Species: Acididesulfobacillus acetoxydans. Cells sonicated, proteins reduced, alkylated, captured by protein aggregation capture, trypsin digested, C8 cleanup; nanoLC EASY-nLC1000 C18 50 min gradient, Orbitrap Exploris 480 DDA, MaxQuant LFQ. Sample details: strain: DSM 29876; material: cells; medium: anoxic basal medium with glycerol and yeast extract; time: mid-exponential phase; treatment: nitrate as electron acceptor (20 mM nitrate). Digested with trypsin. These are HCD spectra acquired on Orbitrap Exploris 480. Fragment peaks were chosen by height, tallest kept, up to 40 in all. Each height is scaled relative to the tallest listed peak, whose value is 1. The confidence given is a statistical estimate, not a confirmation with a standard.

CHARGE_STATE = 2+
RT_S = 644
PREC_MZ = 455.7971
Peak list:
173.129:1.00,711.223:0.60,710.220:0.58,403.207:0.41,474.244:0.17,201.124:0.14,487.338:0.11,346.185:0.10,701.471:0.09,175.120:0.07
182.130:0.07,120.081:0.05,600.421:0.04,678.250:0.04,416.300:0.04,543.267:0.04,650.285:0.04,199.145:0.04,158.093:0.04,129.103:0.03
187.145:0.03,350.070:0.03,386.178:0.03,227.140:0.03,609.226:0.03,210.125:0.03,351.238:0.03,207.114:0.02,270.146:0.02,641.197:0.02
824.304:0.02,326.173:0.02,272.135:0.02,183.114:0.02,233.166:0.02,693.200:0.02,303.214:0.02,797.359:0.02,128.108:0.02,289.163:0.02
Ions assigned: -
Peptide: no peptide assigned